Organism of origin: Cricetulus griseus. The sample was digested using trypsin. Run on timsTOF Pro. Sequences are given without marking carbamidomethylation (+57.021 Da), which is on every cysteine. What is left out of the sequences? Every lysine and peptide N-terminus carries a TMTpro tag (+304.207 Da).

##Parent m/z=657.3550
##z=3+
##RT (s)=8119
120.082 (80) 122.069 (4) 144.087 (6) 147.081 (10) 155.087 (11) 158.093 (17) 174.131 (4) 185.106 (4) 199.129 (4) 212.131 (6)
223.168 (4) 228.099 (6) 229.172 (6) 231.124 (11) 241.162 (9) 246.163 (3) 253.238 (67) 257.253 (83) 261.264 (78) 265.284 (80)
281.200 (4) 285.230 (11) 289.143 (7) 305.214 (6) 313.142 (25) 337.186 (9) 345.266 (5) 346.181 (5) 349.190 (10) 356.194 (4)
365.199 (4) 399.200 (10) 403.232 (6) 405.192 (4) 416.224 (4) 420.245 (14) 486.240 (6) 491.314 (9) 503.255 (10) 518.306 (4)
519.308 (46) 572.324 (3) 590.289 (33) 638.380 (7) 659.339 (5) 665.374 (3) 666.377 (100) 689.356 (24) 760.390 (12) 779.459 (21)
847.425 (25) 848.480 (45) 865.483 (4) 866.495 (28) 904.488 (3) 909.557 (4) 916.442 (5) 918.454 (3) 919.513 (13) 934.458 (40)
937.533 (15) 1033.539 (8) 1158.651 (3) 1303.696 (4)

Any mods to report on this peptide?
No, nothing to report.

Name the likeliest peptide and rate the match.
1) DVFLSAVSSAVSSPGSR, 99%

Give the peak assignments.
imm(F) 120.08
y1-17 158.09
cleaved tag 305.21
y4-17 399.20
y4 416.22
b1 420.25
a2 491.31
y5 503.26
b2 519.31
y6 590.29
a3 638.38
b3 666.38
y7 689.36
y8 760.39
b4 779.46
y9 847.43
b5-18 848.48
b5 866.50
y10-18 916.44
b6-18 919.51
y10 934.46
b6 937.53

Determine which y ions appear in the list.
y4, y5, y6, y7, y8, y9 and y10.

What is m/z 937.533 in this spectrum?
At m/z 937.533: b6, corresponding to the first 6 residues (DVFLSA), charge 1+.

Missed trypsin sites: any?
No, none.